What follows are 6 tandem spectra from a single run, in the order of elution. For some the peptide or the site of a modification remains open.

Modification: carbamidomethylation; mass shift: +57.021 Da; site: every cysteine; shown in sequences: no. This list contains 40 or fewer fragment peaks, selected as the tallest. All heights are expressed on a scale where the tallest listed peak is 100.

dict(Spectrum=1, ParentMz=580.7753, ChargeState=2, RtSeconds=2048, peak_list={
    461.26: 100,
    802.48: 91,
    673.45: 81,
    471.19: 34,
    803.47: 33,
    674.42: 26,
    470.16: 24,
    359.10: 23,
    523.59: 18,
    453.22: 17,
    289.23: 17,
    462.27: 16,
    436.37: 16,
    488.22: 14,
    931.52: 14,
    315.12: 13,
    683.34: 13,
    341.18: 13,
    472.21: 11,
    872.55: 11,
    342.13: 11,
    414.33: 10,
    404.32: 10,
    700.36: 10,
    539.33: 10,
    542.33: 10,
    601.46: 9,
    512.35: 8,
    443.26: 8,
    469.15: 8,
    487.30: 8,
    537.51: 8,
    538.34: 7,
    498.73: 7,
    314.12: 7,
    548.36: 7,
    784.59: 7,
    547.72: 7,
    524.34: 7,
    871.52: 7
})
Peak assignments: y5 = 461.26, y8 = 802.48, y7 = 673.45, b4-NH3 = 471.19, y8 M+1 = 803.47, y7 M+1 = 674.42, b4-H2O = 470.16, b3 = 359.10, y3 = 289.23, y5 M+1 = 462.27, b4 = 488.22, y9 = 931.52, b6-NH3 = 683.34, b3-H2O = 341.18, b4-NH3 M+1 = 472.21, b8 = 872.55, y4 = 404.32, b6 = 700.36, y6-H2O = 542.33, y5-H2O = 443.26, y8-H2O = 784.59
Assignment: NN[Deamidated]EEIVGDAAK (medium, 65%); N[Deamidated]NEEIVGDAAK (very low, 30%)
Too few site-determining ions to place the modification firmly.

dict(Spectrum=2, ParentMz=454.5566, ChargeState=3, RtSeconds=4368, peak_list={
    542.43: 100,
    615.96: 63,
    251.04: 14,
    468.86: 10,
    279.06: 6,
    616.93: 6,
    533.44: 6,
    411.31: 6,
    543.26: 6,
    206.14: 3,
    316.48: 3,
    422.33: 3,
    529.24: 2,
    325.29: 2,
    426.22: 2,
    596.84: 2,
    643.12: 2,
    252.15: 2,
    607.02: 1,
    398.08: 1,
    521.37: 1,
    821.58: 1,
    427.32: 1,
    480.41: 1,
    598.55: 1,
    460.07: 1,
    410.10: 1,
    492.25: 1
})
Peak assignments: y9++ = 542.43, y10++ = 615.96, a2 = 251.04, y8++ = 468.86, b2 = 279.06, y9-H2O++ = 533.44, y3 = 422.33, y5++ = 325.29
Assignment: MFFN[Deamidated]GDQVFKK (high, 98%)

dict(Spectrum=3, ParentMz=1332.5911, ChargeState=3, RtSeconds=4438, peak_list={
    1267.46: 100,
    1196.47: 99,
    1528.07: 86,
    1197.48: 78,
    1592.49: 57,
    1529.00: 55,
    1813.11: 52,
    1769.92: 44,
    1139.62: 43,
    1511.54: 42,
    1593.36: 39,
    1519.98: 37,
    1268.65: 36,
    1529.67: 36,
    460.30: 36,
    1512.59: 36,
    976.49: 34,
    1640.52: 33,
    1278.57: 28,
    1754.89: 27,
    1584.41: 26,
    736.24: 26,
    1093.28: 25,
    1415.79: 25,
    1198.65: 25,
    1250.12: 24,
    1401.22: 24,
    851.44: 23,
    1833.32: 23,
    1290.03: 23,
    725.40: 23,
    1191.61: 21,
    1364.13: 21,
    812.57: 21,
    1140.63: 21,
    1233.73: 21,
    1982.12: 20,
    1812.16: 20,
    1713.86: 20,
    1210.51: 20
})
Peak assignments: y11 = 1267.46, y10 = 1196.47, y26++ = 1528.07, y10 M+1 = 1197.48, y27++ = 1592.49, y15 = 1769.92, y9 = 1139.62, y13 = 1511.54, y11 M+1 = 1268.65, y13 M+1 = 1512.59, y8 = 976.49, y14 = 1640.52, b30++ = 1754.89, y21++ = 1250.12, b7 = 812.57, y9 M+1 = 1140.63, b21-H2O++ = 1233.73, b17 = 1982.12, b31++ = 1812.16
Assignment: SLIQQEIKPENTDENLEDEEEDEAGYCSLENPEK as its M+1 isotope (medium, 70%); SLIQQEIKPEN[Deamidated]TDENLEDEEEDEAGYCSLENPEK (very low, 10%); SLIQQEIKPENTDEN[Deamidated]LEDEEEDEAGYCSLENPEK (very low, 5%); something unlisted (very low, 15%)

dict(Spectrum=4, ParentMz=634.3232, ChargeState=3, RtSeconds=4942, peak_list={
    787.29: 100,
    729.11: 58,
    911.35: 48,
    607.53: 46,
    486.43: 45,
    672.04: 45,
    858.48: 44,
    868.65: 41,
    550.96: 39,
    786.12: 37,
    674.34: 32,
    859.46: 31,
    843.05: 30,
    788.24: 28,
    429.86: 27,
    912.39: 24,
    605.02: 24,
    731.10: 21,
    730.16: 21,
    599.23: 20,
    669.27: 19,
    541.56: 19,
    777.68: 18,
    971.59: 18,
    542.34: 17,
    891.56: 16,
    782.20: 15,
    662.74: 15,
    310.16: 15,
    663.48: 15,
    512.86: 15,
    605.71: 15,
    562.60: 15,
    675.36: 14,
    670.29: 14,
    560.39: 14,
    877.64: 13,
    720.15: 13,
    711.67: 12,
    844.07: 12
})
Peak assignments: y6 = 787.29, y12++ = 729.11, y10++ = 607.53, y8++ = 486.43, y11++ = 672.04, y7 = 858.48, b15-H2O++ = 868.65, y9++ = 550.96, y13++ = 786.12, y5 = 674.34, y7 M+1 = 859.46, y14++ = 843.05, y6 M+1 = 788.24, y7++ = 429.86, b11-H2O++ = 605.02, b6-H2O = 669.27, y8 = 971.59, y2 = 310.16, b9-H2O++ = 512.86, y14+++ = 562.60, y5 M+1 = 675.36, y4 = 560.39, b15++ or y15-H2O++ = 877.64
Assignment: QSNNNELEIALNHIYK as its M+1 isotope (high, 99%)

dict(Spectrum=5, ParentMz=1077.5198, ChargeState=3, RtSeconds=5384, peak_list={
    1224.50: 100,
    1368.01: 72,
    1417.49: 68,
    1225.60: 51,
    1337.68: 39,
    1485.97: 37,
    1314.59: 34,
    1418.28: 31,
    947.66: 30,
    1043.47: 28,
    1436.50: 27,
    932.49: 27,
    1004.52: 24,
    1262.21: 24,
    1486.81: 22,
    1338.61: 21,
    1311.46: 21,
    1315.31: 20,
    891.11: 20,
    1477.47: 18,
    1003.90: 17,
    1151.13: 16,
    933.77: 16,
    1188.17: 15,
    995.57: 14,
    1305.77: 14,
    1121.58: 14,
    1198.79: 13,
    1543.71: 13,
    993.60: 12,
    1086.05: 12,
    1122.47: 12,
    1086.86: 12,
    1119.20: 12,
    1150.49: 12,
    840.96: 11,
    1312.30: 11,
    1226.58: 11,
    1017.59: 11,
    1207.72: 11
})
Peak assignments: y10 = 1224.50, y23++ = 1368.01, y24++ = 1417.49, y10 M+1 = 1225.60, y11 = 1337.68, b26++ = 1485.97, b23++ = 1314.59, b17++ = 947.66, y9-H2O = 1043.47, b25++ = 1436.50, y8 = 932.49, y11 M+1 = 1338.61, y22++ = 1311.46, b16++ = 891.11, b18++ = 1003.90, y20++ = 1188.17, b10 = 1121.58, b9 = 993.60, b10 M+1 = 1122.47, b20++ = 1150.49
Assignment: SPNVVIVFHQPNCGACILYENTIDEVNK (high, 99%)

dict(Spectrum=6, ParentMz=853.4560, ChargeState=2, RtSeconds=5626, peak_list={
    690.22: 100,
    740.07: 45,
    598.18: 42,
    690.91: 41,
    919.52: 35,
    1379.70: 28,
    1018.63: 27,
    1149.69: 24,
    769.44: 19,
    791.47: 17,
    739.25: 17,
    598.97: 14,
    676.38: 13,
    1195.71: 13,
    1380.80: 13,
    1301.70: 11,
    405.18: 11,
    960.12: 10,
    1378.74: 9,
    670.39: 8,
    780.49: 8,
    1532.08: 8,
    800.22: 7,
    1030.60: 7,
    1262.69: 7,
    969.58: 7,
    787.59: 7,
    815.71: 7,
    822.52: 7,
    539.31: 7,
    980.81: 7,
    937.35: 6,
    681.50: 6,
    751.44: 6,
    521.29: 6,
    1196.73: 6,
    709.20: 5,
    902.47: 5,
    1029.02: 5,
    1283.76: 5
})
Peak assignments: y8 = 919.52, y9 = 1018.63, y10 = 1149.69, b8-H2O = 769.44, y7 = 791.47, y6 = 676.38, b13 = 1301.70, y3 = 405.18, b7-H2O = 670.39, b10 = 1030.60, y11 = 1262.69, b8 = 787.59, b6-H2O = 539.31, y8-NH3 = 902.47, b13-H2O = 1283.76
Assignment: GTIATLMVQN[Deamidated]GTLMVR (high, 99%)

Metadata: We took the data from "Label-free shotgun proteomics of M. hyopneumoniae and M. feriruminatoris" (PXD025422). The study covers Mesomycoplasma hyopneumoniae 232 and Mycoplasma feriruminatoris. Whole-proteome label-free shotgun comparison of a slow-growing mycoplasma (M. hyopneumoniae) and a fast-growing one (M. feriruminatoris) to study proteome features linked to growth rate. Cells of each species were grown in their own medium, lysed with urea or SDS buffer, with two biological replicates per condition and species. Sample details: strain: 232; material: cells; medium: Hayflick medium without glucose with 0.5% sodium pyruvate; time: 48 h growth. Digestion: trypsin. Instrument = LTQ Orbitrap Velos; fragmentation = CID. MS2 resolution: low (0.5 m/z tolerance).